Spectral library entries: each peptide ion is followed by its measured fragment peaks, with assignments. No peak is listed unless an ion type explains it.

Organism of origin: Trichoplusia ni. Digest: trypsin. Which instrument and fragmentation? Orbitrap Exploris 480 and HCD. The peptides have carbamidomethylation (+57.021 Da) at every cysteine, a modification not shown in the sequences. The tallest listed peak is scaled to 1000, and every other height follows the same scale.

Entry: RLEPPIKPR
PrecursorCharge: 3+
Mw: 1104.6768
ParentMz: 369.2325
peaks:
  175.121: 139  # y1+
  211.146: 43  # PI internal
  270.195: 82  # b2+
  272.173: 389  # y2+
  305.708: 112  # y5++
  354.236: 145  # y6++
  371.244: 160  # a3+
  399.237: 1000  # b3+
  400.270: 375  # y3+
  496.290: 444  # b4+
  513.354: 290  # y4+
  610.408: 407  # y5+
  678.436: 113  # a6+
  706.431: 53  # b6+
  707.455: 44  # y6+
How sure: confident, 99%

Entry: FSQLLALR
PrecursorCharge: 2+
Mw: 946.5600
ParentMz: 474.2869
peaks:
  120.082: 1000  # immonium F
  157.135: 26  # LA-CO internal
  158.094: 24  # y1-NH3+
  175.120: 192  # y1+
  185.130: 33  # LA internal
  207.114: 254  # a2+
  214.156: 21  # QL-CO internal
  216.099: 97  # SQ internal
  217.099: 37  # b2-H2O+
  227.177: 14  # LL internal
  235.109: 69  # b2+
  236.668: 14  # y4++
  242.152: 31  # QL internal
  271.179: 38  # y2-NH3+
  288.204: 64  # y2+
  298.215: 28  # LLA internal
  329.184: 37  # SQL internal
  342.217: 33  # y3-NH3+
  345.158: 71  # b3-H2O+
  359.242: 230  # y3+
  363.170: 44  # b3+
  392.242: 16  # y7-NH3++
  472.327: 398  # y4+
  585.412: 516  # y5+
  696.444: 98  # y6-NH3+
  713.471: 325  # y6+
  782.496: 49  # y7-H2O+
  783.478: 67  # y7-NH3+
  800.504: 381  # y7+
How sure: confident, 99%

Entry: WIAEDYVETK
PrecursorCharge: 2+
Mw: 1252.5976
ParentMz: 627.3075
peaks:
  129.103: 125  # y1-H2O+
  130.087: 42  # y1-NH3+
  136.077: 211  # immonium Y
  147.114: 82  # y1+
  159.093: 453  # immonium W
  248.162: 174  # y2+
  272.177: 1000  # a2+
  300.173: 136  # b2+
  316.116: 91  # AED internal
  359.194: 159  # y3-H2O+
  377.205: 137  # y3+
  378.169: 44  # DYV internal
  408.142: 47  # EDY internal
  476.274: 95  # y4+
  479.178: 92  # AEDY internal
  639.340: 135  # y5+
  754.368: 122  # y6+
  865.399: 39  # y7-H2O+
  883.411: 135  # y7+
  954.448: 696  # y8+
  1067.536: 177  # y9+
How sure: confident, 99%

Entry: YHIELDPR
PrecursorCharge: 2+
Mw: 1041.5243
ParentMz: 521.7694
peaks:
  136.077: 29  # immonium Y
  158.093: 13  # y1-NH3+
  175.120: 123  # y1+
  215.140: 10  # IE-CO internal
  223.157: 35  # HI-CO internal
  243.136: 13  # IE internal
  251.152: 42  # HI internal
  254.163: 22  # y2-H2O+
  255.147: 54  # y2-NH3+
  272.173: 1000  # y2+
  273.136: 75  # a2+
  301.131: 430  # b2+
  414.216: 116  # b3+
  493.281: 10  # HIEL internal
  515.267: 11  # a4+
  543.259: 35  # b4+
  629.330: 36  # y5+
  656.343: 13  # b5+
  742.415: 89  # y6+
  771.374: 59  # b6+
How sure: confident, 99%